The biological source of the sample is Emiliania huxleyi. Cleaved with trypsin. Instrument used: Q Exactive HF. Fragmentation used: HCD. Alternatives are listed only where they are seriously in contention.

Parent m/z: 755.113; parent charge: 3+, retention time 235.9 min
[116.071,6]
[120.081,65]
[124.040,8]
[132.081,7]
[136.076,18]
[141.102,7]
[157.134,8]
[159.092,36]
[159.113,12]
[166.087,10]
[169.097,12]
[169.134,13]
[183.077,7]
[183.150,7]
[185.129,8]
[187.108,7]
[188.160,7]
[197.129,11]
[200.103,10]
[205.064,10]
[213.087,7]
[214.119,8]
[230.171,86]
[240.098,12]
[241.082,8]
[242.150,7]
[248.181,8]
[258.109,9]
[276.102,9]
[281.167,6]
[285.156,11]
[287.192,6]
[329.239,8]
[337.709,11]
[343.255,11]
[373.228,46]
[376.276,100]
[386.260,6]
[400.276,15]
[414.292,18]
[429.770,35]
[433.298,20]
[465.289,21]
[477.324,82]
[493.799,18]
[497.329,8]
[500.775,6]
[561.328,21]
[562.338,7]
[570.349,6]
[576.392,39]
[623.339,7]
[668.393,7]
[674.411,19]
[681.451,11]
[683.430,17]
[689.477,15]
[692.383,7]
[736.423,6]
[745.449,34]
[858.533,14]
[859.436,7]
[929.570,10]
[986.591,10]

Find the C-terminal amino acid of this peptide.
K = lysine.

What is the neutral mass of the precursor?
Result 2262.317 Da; calc: (m/z − 1.00728) × 3.

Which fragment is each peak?
376.276 y1 +K(+229.16); 477.324 y2 +T; 576.392 y3 +V; 689.477 y4 +L; 343.255 b1 +(+229.16)-L; 414.292 b2 +A; 561.328 b3 +M(+15.99); 674.411 b4 +I; 745.449 b5 +A; 858.533 b6 +I; 929.570 b7 +A; 986.591 b8 +G; 497.329 b3-CH4SO; 681.451 b5-CH4SO; 242.150 internal-IAG; 276.102 internal-AGM(+15.99); 230.171 tag ion

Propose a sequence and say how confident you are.
(+229.16)-LAM(+15.99)IAIAGM(+15.99)IAQELVTK(+229.16) (confidence 0.99)